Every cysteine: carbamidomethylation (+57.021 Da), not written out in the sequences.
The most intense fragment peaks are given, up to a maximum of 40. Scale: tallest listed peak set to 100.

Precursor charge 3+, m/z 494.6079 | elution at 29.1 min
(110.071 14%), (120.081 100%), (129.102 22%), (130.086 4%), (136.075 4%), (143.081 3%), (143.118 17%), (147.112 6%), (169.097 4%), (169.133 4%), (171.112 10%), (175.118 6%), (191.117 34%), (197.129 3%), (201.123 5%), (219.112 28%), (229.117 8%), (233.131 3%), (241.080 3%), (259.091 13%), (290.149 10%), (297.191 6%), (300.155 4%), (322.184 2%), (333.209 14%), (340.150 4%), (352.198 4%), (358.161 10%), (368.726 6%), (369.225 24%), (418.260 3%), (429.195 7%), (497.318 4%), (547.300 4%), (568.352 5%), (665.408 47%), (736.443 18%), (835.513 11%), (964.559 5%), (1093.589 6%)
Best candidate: FAAVEEVAPAKPPR (confidence 99%)
Modified residues: none
Mass error: -1.3 ppm
Bonds covered: 11 of 13
Protein: WD repeat-containing protein 44 (WDR44, Q5JSH3)
Organism: Homo sapiens
Order not shown by the fragments: F1-A2
Fragment matches:
(110.071 14%) n/a, (120.081 100%) Imm-F, (129.102 22%) n/a, (130.086 4%) n/a, (136.075 4%) n/a, (143.081 3%) internal-AA, (143.118 17%) internal-AV-CO, (147.112 6%) n/a, (169.097 4%) internal-AP, (169.133 4%) n/a, (171.112 10%) internal-AV, (175.118 6%) y1, (191.117 34%) a2, (197.129 3%) n/a, (201.123 5%) internal-VE-CO, (219.112 28%) b2, (229.117 8%) internal-VE, (233.131 3%) n/a, (241.080 3%) internal-EE-H2O, (259.091 13%) internal-EE, (290.149 10%) b3, (297.191 6%) internal-PAK, (300.155 4%) internal-AVE, (322.184 2%) n/a, (333.209 14%) y6++, (340.150 4%) internal-VEE-H2O, (352.198 4%) y3-NH3, (358.161 10%) internal-VEE, (368.726 6%) y7++, (369.225 24%) y3, (418.260 3%) y8++, (429.195 7%) internal-AVEE, (497.318 4%) y4, (547.300 4%) y10++, (568.352 5%) y5, (665.408 47%) y6, (736.443 18%) y7, (835.513 11%) y8, (964.559 5%) y9, (1093.589 6%) y10

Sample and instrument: The material is from Homo sapiens. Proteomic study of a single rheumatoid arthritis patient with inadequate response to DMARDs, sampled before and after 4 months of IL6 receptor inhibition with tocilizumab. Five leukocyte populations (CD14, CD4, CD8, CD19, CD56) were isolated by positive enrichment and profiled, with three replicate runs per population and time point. Recorded for this sample: clinical group: rheumatoid arthritis; material: CD8+ T cells; treatment: tocilizumab; time: 4 months; method: LC-MS/MS Q Exactive. The technique used to fragment the peptides was HCD.